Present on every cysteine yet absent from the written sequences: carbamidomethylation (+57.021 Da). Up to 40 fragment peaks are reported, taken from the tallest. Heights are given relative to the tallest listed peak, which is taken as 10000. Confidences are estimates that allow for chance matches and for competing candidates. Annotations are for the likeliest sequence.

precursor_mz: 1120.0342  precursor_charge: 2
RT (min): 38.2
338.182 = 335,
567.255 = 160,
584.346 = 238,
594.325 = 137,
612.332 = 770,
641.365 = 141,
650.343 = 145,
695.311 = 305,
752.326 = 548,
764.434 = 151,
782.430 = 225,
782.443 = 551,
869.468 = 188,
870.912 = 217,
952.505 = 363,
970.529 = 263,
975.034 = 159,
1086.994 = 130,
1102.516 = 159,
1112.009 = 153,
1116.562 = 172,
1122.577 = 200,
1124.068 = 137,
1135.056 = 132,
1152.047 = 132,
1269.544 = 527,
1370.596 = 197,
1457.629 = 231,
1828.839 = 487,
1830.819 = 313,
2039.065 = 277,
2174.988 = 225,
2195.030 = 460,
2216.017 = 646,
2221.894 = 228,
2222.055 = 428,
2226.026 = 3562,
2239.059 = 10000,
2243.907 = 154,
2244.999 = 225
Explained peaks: 338.182 y2 +YR; 567.255 y5 +GGD; 695.311 y7 +GA; 752.326 y8 +G; 1269.544 y12; 1370.596 y13 +T; 1457.629 y14 +S; 870.912 y17++ +LGL; 612.332 b7; 782.443 b9 +GL; 869.468 b10 +S; 970.529 b11 +T; 594.325 b7-H2O; 764.434 b9-H2O; 952.505 b11-H2O; 2239.059 precursor
Sequence: AGEAGLLGLSTPEQYGGAGGDYR
Confidence: 90%
Could also be: none in contention
PTMs: none; Formula: C96H147N27O35; Precursor error: -0.6 ppm; Backbone bonds with an ion: 9 of 22; Taxon: Caulobacter vibrioides; Neutral mass: 2238.054 Da; Order not fixed by the main ion series: A1-L6, G8-L9, P12-Y15, G17-A18, G19-D21, Y22-R23

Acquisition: Biological source: Caulobacter vibrioides NA1000. Experimental condition: strain: NA1000; material: whole cells. Enzymatic digestion was performed using trypsin. The instrument in this experiment was timsTOF Pro.